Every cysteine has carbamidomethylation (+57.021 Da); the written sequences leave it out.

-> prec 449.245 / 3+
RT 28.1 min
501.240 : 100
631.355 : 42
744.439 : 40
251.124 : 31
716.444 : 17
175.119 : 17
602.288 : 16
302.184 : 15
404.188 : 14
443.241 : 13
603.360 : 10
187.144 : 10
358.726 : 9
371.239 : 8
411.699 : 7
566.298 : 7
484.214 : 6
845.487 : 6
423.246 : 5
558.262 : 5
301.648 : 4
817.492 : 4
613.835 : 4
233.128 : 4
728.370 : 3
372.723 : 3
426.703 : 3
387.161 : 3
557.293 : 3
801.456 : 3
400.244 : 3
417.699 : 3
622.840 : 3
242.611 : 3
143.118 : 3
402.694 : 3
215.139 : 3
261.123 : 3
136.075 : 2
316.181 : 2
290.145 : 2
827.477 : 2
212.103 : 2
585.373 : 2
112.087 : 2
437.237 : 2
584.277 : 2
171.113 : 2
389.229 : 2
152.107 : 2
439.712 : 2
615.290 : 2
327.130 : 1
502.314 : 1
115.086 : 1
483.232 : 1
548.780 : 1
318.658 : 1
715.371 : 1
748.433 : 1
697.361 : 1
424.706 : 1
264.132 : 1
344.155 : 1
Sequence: TLRPYLTPNDR
Assignment confidence: very strong
Chemical formula: C59H96N18O18; Monoisotopic mass: 1344.7150 Da; Explained intensity: 83%; Bonds covered: 9 of 10; Organism: Homo sapiens
Peak identities:
imm R-NH3	112.087
imm Y	136.075
y1	175.119
a2	187.144
internal PN	212.103
b2	215.139
internal PY-CO	233.128
y4-NH3 2+	242.611
y4 2+	251.124
internal PY	261.123
y2	290.145
y5 2+	301.648
b5 2+	316.181
internal PND	327.130
b3	371.239
b6 2+	372.723
y3-NH3	387.161
y3	404.188
b7 2+	423.246
precursor-H2O 3+	443.241
y4-H2O	483.232
y4-NH3	484.214
y4	501.240
y9-H2O 2+	557.293
y9 2+	566.298
y5-H2O	584.277
y5	602.288
a5	603.360
y10-H2O 2+	613.835
y10 2+	622.840
b5	631.355
y6-H2O	697.361
y6	715.371
a6	716.444
b6	744.439
a7	817.492
b7-H2O	827.477
b7	845.487

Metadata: Material from Homo sapiens was analysed. Sample details: clinical group: histologically normal; time: adult; material: kidney; extract: SDS-PAGE gel protein fractionation; method: gel fractionation, LTQ Orbitrap Velos; fraction: 29. Fragment ions were generated by HCD.